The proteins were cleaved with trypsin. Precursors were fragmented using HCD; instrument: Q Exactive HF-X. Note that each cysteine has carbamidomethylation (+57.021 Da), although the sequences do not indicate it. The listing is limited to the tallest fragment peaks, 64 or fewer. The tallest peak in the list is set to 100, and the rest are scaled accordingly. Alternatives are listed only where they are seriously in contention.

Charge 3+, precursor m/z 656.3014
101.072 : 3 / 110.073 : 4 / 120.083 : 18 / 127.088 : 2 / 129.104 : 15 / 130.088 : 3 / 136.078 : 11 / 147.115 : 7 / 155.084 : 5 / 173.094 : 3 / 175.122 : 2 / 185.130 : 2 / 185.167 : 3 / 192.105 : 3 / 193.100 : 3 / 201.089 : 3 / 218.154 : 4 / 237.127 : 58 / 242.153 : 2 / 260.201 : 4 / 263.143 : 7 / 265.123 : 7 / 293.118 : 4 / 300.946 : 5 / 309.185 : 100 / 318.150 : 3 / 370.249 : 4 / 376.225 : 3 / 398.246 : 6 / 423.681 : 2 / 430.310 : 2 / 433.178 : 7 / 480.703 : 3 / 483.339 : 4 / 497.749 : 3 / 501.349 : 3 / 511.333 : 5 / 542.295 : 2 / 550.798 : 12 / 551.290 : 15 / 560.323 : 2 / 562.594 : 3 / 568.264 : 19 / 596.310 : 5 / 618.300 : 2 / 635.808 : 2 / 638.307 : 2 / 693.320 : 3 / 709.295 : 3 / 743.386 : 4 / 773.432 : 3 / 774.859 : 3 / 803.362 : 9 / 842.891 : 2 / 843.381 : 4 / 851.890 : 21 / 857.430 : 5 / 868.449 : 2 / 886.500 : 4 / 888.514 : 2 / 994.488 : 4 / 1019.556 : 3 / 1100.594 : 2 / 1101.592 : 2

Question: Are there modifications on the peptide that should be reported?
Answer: None.

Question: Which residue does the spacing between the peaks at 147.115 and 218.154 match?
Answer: The peaks are 71.039 apart, matching alanine (A) with residue mass 71.037.

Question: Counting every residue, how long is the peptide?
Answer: The peptide is 17 residues long.

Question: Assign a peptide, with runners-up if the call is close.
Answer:
* TYPGYDFEHNFGYGTAK	99%

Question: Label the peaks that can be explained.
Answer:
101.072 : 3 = ? / 110.073 : 4 = immonium H / 120.083 : 18 = immonium F / 127.088 : 2 = ? / 129.104 : 15 = y1-H2O / 130.088 : 3 = y1-NH3 / 136.078 : 11 = immonium Y / 147.115 : 7 = y1 / 155.084 : 5 = ? / 173.094 : 3 = ? / 175.122 : 2 = ? / 185.130 : 2 = ? / 185.167 : 3 = ? / 192.105 : 3 = ? / 193.100 : 3 = ? / 201.089 : 3 = ? / 218.154 : 4 = y2 / 237.127 : 58 = a2 / 242.153 : 2 = ? / 260.201 : 4 = ? / 263.143 : 7 = ? / 265.123 : 7 = b2 / 293.118 : 4 = ? / 300.946 : 5 = ? / 309.185 : 100 = ? / 318.150 : 3 = internal YPG / 370.249 : 4 = ? / 376.225 : 3 = y4 / 398.246 : 6 = ? / 423.681 : 2 = ? / 430.310 : 2 = ? / 433.178 : 7 = internal PGYD / 480.703 : 3 = ? / 483.339 : 4 = ? / 497.749 : 3 = y9++ / 501.349 : 3 = ? / 511.333 : 5 = ? / 542.295 : 2 = ? / 550.798 : 12 = ? / 551.290 : 15 = ? / 560.323 : 2 = ? / 562.594 : 3 = ? / 568.264 : 19 = y15+++ / 596.310 : 5 = y6 / 618.300 : 2 = ? / 635.808 : 2 = y11++ / 638.307 : 2 = ? / 693.320 : 3 = y12++ / 709.295 : 3 = internal PGYDFE / 743.386 : 4 = y7 / 773.432 : 3 = ? / 774.859 : 3 = y13++ / 803.362 : 9 = y14++ / 842.891 : 2 = y15-H2O++ / 843.381 : 4 = y15-NH3++ / 851.890 : 21 = y15++ / 857.430 : 5 = y8 / 868.449 : 2 = ? / 886.500 : 4 = ? / 888.514 : 2 = ? / 994.488 : 4 = y9 / 1019.556 : 3 = ? / 1100.594 : 2 = ? / 1101.592 : 2 = ?